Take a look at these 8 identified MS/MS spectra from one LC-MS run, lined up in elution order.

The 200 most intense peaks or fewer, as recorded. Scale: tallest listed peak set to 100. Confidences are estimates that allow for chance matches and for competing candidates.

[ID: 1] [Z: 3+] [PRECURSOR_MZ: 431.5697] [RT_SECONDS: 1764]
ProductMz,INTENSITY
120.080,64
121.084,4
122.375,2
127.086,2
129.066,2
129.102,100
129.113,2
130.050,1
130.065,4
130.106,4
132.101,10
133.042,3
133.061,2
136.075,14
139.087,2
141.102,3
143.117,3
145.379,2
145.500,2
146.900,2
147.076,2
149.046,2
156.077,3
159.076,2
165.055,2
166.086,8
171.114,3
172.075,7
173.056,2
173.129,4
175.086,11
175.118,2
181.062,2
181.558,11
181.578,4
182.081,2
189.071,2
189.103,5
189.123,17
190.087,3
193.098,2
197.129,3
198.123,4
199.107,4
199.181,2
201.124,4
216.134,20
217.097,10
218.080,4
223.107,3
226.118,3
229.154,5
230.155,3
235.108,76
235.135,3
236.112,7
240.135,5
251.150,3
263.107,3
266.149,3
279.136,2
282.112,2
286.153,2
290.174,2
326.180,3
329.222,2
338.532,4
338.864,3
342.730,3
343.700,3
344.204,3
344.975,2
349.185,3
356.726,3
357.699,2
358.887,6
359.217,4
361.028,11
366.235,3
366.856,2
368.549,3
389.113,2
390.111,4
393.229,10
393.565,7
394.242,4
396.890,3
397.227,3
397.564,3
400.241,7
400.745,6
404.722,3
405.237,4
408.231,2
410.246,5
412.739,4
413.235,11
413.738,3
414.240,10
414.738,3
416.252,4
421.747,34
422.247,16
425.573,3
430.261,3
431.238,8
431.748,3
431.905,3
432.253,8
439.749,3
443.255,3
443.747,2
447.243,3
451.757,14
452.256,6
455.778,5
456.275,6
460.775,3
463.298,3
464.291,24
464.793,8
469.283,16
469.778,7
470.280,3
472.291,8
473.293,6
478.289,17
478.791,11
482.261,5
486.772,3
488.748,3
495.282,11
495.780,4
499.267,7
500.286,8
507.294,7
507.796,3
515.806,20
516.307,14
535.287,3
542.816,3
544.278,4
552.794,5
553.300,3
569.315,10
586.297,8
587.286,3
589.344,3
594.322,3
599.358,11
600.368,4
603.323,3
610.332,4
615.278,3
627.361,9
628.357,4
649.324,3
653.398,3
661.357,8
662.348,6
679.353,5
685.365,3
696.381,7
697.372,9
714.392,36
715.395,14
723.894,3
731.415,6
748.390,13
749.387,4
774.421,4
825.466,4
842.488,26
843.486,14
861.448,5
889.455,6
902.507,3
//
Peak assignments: 189.12 y(2); 394.24 y(7)++; 902.51 y(8); 451.76 y(8)++; 515.81 y(9)++; 344.20 y(9)+++; 589.34 y(10)++; 393.23 y(10)+++; 263.11 b(2); 889.46 b(7); 488.75 b(8)++; 552.79 b(9)++; 171.11 y(2)-H2O; 507.29 y(9)-NH3++; 544.28 b(9)-NH3++; 235.11 a(2); 425.57 parent-H2O+++; 329.22 int SKI; 499.27 int DRVQ; 120.08 imm F; 129.11 imm R; 121.08 imm F 13C; 236.11 a(2) 13C; 393.57 y(10)+++ 13C; 452.26 y(8)++ 13C; 507.80 y(9)-NH3++ 13C; 516.31 y(9)++ 13C; 553.30 b(9)++ 13C
Likeliest peptide: DFKDRVQSKIG (fairly high)
Calculated monoisotopic mass: 1291.6884 Da; Precursor error: -0.9 ppm; Share of listed intensity explained: 25%; Backbone bonds with an ion: 7 of 10; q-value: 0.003; Measured neutral mass: 1291.687 Da

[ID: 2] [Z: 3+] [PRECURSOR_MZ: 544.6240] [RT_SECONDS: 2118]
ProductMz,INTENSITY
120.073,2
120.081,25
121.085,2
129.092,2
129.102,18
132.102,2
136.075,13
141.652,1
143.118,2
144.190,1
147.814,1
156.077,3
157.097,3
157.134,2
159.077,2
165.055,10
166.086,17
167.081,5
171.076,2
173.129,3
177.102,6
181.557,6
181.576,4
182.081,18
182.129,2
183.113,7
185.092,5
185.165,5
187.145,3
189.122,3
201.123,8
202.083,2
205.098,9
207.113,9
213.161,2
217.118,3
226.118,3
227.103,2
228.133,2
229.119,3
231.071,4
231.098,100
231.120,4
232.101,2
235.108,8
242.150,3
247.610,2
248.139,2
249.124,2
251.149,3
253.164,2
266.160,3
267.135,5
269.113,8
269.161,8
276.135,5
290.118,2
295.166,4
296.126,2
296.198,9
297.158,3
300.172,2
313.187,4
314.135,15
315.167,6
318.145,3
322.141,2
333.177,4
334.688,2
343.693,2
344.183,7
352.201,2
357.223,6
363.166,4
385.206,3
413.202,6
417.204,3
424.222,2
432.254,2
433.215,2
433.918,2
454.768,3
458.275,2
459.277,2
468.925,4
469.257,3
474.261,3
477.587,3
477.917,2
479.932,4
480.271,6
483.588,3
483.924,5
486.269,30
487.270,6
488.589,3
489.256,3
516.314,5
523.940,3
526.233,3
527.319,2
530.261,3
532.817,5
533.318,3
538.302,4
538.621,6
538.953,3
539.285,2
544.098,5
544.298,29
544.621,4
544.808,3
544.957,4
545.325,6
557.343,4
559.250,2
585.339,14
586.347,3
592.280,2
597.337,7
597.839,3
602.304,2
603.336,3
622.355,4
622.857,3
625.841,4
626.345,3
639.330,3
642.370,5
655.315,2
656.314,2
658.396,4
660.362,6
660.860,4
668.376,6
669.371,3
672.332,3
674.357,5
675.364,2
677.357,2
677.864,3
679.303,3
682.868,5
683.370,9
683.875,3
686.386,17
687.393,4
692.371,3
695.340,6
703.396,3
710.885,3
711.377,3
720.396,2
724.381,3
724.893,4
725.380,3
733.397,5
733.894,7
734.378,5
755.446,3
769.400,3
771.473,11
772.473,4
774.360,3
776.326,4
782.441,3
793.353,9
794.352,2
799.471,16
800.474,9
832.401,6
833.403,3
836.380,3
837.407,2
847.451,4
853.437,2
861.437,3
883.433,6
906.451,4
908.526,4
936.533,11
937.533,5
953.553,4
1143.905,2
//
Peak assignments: 166.09 y(1); 267.14 y(2); 695.34 y(6); 832.40 y(7); 357.22 b(3); 486.27 b(4); 585.34 b(5); 686.39 b(6); 343.69 b(6)++; 799.47 b(7); 936.53 b(8); 532.82 b(9)++; 597.34 b(10)++; 625.84 b(11)++; 682.87 b(12)++; 733.40 b(13)++; 249.12 y(2)-H2O; 363.17 y(3)-H2O; 668.38 b(6)-H2O; 334.69 b(6)-H2O++; 782.44 b(7)-NH3; 674.36 b(12)-NH3++; 724.38 b(13)-H2O++; 458.28 a(4); 557.34 a(5); 771.47 a(7); 538.62 parent-NH3+++; 297.16 int KEG-H2O; 315.17 int KEG; 352.20 int TLH; 120.08 imm F; 121.09 imm F 13C; 487.27 b(4) 13C; 533.32 b(9)++ 13C; 538.95 parent-NH3+++ 13C; 539.29 parent-NH3+++ 13C2; 586.35 b(5) 13C; 597.84 b(10)++ 13C; 626.35 b(11)++ 13C; 683.37 b(12)++ 13C; 683.88 b(12)++ 13C2; 687.39 b(6) 13C; 733.89 b(13)++ 13C; 772.47 a(7) 13C; 800.47 b(7) 13C; 833.40 y(7) 13C; 937.53 b(8) 13C
Likeliest peptide: RTVEVTLHKEGNTF at M+1 (high)
Calculated monoisotopic mass: 1629.8475 Da; Share of listed intensity explained: 32%; Backbone bonds with an ion: 11 of 13; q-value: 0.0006; Measured neutral mass: 1630.850 Da (M+1 peak)

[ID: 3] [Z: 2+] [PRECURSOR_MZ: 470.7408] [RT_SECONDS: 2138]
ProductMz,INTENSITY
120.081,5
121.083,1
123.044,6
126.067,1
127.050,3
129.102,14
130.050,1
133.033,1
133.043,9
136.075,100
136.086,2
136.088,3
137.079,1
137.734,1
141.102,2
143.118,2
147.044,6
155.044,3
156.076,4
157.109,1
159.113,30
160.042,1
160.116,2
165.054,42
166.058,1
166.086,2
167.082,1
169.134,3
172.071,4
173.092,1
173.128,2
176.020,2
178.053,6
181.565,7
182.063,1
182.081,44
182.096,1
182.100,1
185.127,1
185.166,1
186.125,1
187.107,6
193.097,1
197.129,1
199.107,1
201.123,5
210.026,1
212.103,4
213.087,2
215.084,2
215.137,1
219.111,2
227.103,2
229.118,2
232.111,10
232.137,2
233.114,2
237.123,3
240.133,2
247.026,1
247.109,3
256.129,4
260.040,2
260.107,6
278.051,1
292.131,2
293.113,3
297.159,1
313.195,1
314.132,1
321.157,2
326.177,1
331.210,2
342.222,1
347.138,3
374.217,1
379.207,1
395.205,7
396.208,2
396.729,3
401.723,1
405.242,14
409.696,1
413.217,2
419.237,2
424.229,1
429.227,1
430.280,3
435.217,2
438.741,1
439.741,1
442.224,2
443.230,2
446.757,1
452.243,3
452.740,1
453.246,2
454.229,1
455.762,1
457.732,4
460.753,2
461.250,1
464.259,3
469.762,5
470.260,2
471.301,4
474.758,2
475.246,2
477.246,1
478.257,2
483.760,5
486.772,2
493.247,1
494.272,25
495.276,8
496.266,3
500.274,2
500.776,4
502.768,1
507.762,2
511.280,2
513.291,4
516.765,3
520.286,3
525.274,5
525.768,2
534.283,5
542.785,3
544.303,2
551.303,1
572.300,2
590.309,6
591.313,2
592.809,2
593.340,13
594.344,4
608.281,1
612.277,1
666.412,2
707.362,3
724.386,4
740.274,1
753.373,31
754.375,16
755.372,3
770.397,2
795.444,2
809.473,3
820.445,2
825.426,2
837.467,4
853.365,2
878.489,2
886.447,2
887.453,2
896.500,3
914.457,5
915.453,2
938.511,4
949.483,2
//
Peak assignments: 182.08 y(1); 395.21 y(3); 494.27 y(4); 593.34 y(5); 753.37 y(6); 187.11 b(2); 347.14 b(3); 321.16 y(2)-NH3; 477.25 y(4)-NH3; 159.11 a(2); 232.11 int VC(cam)-CO; 260.11 int VC(cam); 133.04 imm C(cam); 136.08 imm Y; 137.08 imm Y 13C; 160.12 a(2) 13C; 233.11 int VC(cam)-CO 13C; 396.21 y(3) 13C; 495.28 y(4) 13C; 594.34 y(5) 13C; 754.38 y(6) 13C; 755.37 y(6) 13C2
Likeliest peptide: SVC(cam)VVGRY at M+1 (high)
Calculated monoisotopic mass: 938.4644 Da; Share of listed intensity explained: 46%; Backbone bonds with an ion: 5 of 7; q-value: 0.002; Measured neutral mass: 939.467 Da (M+1 peak)

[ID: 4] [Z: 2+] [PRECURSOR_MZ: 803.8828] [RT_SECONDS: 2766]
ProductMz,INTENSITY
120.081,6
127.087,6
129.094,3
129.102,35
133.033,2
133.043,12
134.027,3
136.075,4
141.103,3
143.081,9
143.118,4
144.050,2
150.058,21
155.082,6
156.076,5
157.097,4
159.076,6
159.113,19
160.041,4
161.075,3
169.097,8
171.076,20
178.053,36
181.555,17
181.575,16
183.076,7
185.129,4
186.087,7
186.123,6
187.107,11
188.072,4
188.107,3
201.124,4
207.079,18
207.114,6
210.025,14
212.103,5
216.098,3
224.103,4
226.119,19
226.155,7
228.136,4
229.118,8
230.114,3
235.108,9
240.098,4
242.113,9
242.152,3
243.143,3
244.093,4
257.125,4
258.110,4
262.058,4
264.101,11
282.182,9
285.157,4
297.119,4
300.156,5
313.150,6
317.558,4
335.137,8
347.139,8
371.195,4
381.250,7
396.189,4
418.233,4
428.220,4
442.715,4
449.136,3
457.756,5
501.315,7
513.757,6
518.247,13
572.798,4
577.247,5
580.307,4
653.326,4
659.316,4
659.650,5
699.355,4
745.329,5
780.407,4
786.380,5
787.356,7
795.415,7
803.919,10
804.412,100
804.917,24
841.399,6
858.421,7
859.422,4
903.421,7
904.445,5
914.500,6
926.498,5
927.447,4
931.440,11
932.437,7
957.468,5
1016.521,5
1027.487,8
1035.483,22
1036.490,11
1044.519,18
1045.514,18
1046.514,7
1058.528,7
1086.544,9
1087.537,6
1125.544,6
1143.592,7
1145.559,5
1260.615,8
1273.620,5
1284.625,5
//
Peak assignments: 150.06 y(1); 207.08 y(2); 264.10 y(3); 335.14 y(4); 1086.54 y(11); 1260.62 y(13); 187.11 b(2); 347.14 b(3); 931.44 b(9); 1044.52 b(10); 1143.59 b(11); 169.10 b(2)-H2O; 745.33 b(7)-H2O; 1027.49 b(10)-NH3; 513.76 b(10)-H2O++; 159.11 a(2); 1016.52 a(10); 186.09 int AGG; 240.10 int EAG-H2O; 258.11 int EAG; 282.18 int PAI; 300.16 int VEA; 381.25 int PAIV; 133.04 imm C(cam); 932.44 b(9) 13C; 1045.51 b(10) 13C; 1046.51 b(10) 13C2
Likeliest peptide: SVC(cam)SSNKPAIVEAGGM (high)
Calculated monoisotopic mass: 1605.7491 Da; Precursor error: +1.2 ppm; Share of listed intensity explained: 27%; Backbone bonds with an ion: 10 of 15; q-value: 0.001; Measured neutral mass: 1605.751 Da

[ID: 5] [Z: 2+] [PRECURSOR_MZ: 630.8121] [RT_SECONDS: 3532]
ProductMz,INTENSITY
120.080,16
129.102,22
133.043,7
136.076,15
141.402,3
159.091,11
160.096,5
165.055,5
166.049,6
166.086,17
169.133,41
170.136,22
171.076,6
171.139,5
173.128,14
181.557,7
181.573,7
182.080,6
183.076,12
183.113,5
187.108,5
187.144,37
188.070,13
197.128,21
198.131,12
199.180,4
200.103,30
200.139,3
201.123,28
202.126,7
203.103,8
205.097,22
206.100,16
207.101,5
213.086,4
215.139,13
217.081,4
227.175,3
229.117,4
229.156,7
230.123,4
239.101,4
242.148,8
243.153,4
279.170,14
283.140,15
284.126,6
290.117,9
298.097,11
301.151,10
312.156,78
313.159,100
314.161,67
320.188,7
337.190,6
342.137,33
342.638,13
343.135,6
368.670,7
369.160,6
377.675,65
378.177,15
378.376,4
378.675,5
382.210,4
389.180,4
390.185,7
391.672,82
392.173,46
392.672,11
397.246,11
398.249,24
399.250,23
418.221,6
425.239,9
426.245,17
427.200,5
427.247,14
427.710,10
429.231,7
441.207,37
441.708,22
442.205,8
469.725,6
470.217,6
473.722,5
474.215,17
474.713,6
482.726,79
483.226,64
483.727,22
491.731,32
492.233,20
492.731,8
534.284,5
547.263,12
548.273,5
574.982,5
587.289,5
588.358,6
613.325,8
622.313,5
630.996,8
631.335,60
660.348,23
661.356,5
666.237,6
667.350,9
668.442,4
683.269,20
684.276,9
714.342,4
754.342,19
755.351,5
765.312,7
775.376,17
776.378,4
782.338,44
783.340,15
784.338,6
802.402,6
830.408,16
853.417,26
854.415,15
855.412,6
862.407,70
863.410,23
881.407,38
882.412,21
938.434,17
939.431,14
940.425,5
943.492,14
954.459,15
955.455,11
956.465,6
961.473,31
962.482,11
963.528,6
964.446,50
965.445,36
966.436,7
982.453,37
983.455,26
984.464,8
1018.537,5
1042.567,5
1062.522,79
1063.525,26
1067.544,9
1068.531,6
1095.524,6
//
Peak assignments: 166.09 y(1); 279.17 y(2); 963.53 y(8); 298.10 b(2); 683.27 b(5); 342.14 b(5)++; 782.34 b(6); 391.67 b(6)++; 881.41 b(7); 441.21 b(7)++; 982.45 b(8); 491.73 b(8)++; 666.24 b(5)-NH3; 765.31 b(6)-NH3; 964.45 b(8)-H2O; 482.73 b(8)-H2O++; 133.04 a(1); 754.34 a(6); 853.42 a(7); 954.46 a(8); 120.08 imm F; 342.64 b(5)++ 13C; 392.17 b(6)++ 13C; 392.67 b(6)++ 13C2; 441.71 b(7)++ 13C; 483.23 b(8)-H2O++ 13C; 483.73 b(8)-H2O++ 13C2; 492.23 b(8)++ 13C; 492.73 b(8)++ 13C2; 684.28 b(5) 13C; 755.35 a(6) 13C; 783.34 b(6) 13C; 784.34 b(6) 13C2; 854.42 a(7) 13C; 855.41 a(7) 13C2; 882.41 b(7) 13C; 955.46 a(8) 13C; 956.47 a(8) 13C2; 965.45 b(8)-H2O 13C; 983.46 b(8) 13C; 984.46 b(8) 13C2
Likeliest peptide: C(cam)HDRNVVTIF (high)
Calculated monoisotopic mass: 1259.6081 Da; Precursor error: +1.2 ppm; Share of listed intensity explained: 38%; Backbone bonds with an ion: 6 of 9; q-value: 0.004; Measured neutral mass: 1259.610 Da

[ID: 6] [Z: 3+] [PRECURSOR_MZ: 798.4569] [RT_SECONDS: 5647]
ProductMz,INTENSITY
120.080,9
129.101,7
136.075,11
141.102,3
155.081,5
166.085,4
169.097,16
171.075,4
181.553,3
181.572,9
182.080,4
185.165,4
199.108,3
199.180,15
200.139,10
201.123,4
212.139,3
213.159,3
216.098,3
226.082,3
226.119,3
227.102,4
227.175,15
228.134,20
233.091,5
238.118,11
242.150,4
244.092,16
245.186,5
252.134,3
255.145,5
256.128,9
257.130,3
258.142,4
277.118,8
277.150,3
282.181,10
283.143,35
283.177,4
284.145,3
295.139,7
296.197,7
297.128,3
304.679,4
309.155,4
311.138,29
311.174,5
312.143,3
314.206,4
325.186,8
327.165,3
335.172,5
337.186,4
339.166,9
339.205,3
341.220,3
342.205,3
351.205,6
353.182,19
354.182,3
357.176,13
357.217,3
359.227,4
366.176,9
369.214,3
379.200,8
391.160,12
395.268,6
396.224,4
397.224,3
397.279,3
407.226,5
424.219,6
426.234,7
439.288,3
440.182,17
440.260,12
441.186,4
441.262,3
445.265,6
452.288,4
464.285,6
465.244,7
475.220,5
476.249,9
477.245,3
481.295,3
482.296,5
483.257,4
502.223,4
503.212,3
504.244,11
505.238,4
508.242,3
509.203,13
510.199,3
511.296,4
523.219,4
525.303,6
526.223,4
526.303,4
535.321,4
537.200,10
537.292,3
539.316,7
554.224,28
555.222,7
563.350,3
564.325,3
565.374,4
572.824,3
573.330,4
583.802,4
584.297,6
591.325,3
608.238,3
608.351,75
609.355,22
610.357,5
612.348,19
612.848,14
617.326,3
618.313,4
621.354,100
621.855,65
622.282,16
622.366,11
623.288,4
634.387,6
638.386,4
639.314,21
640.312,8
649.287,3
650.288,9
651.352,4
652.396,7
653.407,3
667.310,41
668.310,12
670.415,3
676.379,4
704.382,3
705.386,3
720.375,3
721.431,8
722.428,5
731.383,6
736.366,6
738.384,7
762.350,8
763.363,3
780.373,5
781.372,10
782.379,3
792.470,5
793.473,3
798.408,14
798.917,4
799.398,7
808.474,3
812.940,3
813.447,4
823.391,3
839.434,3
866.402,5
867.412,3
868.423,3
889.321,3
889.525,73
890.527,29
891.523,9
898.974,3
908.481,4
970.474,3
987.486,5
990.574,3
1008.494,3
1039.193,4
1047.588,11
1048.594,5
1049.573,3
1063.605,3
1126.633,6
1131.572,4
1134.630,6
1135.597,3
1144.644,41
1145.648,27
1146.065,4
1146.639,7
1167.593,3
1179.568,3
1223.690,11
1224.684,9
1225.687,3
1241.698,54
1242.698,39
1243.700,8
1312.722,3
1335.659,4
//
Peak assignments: 440.26 y(4); 511.30 y(5); 608.35 y(6); 304.68 y(6)++; 721.43 y(7); 792.47 y(8); 889.53 y(9); 445.27 y(9)++; 990.57 y(10); 1047.59 y(11); 1144.64 y(12); 572.82 y(12)++; 1241.70 y(13); 621.35 y(13)++; 1312.72 y(14); 812.94 y(18)++; 227.18 b(2); 314.21 b(3); 670.42 b(7); 255.15 y(2)-NH3; 591.33 y(6)-NH3; 1126.63 y(12)-H2O; 1223.69 y(13)-H2O; 612.35 y(13)-H2O++; 296.20 b(3)-H2O; 395.27 b(4)-H2O; 482.30 b(5)-H2O; 652.40 b(7)-H2O; 1063.61 b(12)-H2O; 199.18 a(2); 141.10 int AP-CO; 155.08 int GP; 169.10 int AP; 199.11 int TP; 201.12 int LS; 228.13 int AVG; 238.12 int PGT-H2O; 252.13 int PPG; 256.13 int PGT; 258.14 int SVA; 282.18 int PAL; 325.19 int AVGP; 327.17 int PGTA; 337.19 int PAPA; 353.18 int PPGT; 424.22 int PGTAP; 257.13 int PGT 13C; 354.18 int PPGT 13C; 441.26 y(4) 13C; 573.33 y(12)++ 13C; 609.36 y(6) 13C; 610.36 y(6) 13C2; 612.85 y(13)-H2O++ 13C; 621.86 y(13)++ 13C; 793.47 y(8) 13C; 813.45 y(18)++ 13C; 890.53 y(9) 13C; 891.52 y(9) 13C2; 1048.59 y(11) 13C; 1145.65 y(12) 13C; 1224.68 y(13)-H2O 13C; 1225.69 y(13)-H2O 13C2; 1242.70 y(13) 13C; 1243.70 y(13) 13C2
Likeliest peptide: LLSVSVAVGPGTAPPGTPALPAPAPR (fairly high)
Calculated monoisotopic mass: 2392.3478 Da; Precursor error: +0.4 ppm; Share of listed intensity explained: 52%; Backbone bonds with an ion: 15 of 25; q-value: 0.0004; Measured neutral mass: 2392.349 Da

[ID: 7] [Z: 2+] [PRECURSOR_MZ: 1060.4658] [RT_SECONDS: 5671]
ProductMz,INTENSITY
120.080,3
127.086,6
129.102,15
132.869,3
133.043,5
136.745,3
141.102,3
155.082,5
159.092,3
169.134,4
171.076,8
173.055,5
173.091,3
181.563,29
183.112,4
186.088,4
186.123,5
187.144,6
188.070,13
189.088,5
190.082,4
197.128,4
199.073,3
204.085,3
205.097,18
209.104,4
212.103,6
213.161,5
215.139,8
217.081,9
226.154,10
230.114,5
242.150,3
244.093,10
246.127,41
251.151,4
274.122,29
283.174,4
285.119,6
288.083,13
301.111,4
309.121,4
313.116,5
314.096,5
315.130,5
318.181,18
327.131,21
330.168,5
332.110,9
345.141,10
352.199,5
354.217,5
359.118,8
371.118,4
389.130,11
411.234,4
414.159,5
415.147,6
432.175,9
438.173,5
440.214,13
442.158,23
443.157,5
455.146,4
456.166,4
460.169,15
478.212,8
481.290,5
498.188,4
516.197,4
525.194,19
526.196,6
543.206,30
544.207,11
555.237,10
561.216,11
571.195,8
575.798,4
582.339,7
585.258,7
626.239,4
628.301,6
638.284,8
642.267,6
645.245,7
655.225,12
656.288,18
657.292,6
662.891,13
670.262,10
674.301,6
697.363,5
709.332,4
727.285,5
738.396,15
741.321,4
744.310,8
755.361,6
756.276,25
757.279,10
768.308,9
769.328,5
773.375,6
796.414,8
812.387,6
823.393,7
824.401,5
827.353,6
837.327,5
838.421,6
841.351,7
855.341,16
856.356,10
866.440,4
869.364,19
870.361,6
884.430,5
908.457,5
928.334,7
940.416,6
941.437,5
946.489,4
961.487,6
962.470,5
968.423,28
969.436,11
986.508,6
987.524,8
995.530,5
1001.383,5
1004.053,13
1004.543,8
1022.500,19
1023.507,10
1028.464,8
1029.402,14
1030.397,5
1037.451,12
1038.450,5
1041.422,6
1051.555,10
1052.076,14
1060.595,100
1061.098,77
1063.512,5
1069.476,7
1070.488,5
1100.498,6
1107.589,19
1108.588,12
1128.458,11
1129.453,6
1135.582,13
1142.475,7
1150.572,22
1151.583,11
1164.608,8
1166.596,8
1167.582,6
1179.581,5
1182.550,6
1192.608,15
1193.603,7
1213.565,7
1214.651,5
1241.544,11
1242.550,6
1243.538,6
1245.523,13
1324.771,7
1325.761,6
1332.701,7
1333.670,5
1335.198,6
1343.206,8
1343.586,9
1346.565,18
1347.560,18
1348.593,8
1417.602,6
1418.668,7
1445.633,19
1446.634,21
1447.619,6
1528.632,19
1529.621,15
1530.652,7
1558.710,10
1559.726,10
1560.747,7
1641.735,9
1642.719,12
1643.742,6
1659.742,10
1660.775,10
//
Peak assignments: 205.10 y(1); 318.18 y(2); 478.21 y(3); 1028.46 y(8); 1245.52 y(10); 1346.57 y(11); 1445.63 y(12); 1558.71 y(13); 1659.74 y(14); 217.08 b(2); 332.11 b(3); 389.13 b(4); 460.17 b(5); 561.22 b(6); 674.30 b(7); 773.38 b(8); 1528.63 b(15); 1641.74 b(16); 1642.72 y(14)-NH3; 199.07 b(2)-H2O; 314.10 b(3)-H2O; 371.12 b(4)-H2O; 442.16 b(5)-H2O; 543.21 b(6)-H2O; 656.29 b(7)-H2O; 755.36 b(8)-H2O; 189.09 a(2); 432.18 a(5); 212.10 int GAT-H2O; 230.11 int GAT; 244.09 int DGA; 288.08 int DDG; 345.14 int DGAT; 359.12 int DDGA; 438.17 int HDGQ; 456.17 int TGC(cam)H; 133.04 imm C(cam); 159.09 imm W; 544.21 b(6)-H2O 13C; 657.29 b(7)-H2O 13C; 1347.56 y(11) 13C; 1446.63 y(12) 13C; 1559.73 y(13) 13C
Likeliest peptide: TDDGATIVTGC(cam)HDGQIC(cam)LW at M+1 (high)
Calculated monoisotopic mass: 2117.9146 Da; Share of listed intensity explained: 25%; Backbone bonds with an ion: 13 of 18; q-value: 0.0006; Measured neutral mass: 2118.917 Da (M+1 peak)

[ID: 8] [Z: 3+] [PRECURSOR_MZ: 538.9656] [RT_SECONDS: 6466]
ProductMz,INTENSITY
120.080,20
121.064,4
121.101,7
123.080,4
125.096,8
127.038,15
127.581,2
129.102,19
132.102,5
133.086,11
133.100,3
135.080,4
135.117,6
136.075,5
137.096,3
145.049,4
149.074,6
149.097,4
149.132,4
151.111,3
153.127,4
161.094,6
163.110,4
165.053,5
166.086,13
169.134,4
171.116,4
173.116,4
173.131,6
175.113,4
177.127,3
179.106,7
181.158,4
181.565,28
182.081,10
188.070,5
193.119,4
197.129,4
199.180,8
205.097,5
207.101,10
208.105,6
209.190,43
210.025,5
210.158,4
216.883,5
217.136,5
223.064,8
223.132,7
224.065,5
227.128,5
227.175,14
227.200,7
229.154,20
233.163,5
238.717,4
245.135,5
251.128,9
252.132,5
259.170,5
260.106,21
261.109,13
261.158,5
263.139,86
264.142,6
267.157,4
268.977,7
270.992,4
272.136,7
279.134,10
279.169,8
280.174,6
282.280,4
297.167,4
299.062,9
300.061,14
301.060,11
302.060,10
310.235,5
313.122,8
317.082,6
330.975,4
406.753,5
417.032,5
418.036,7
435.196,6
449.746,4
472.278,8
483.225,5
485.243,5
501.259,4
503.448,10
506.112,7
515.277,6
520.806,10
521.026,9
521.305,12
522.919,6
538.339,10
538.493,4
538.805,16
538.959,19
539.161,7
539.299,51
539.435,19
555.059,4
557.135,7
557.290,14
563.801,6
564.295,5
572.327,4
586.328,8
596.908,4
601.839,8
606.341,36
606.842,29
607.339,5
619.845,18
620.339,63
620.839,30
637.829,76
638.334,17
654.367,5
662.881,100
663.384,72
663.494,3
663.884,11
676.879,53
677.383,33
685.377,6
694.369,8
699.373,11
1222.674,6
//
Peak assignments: 166.09 y(1); 263.14 y(2); 272.14 b(2); 435.20 b(3); 449.75 b(7)++; 515.28 b(8)++; 563.80 b(9)++; 620.34 b(10)++; 676.88 b(11)++; 120.08 imm F; 136.08 imm Y; 264.14 y(2) 13C; 620.84 b(10)++ 13C; 677.38 b(11)++ 13C
Likeliest peptide: RDYPPLRMPIIPF (high)
Calculated monoisotopic mass: 1613.8752 Da; Precursor error: -0.1 ppm; Share of listed intensity explained: 22%; Backbone bonds with an ion: 8 of 12; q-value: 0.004; Measured neutral mass: 1613.875 Da

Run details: organism=Homo sapiens. Protein cleavage by chymotrypsin. MS instrument: Orbitrap Eclipse | fragmentation: HCD.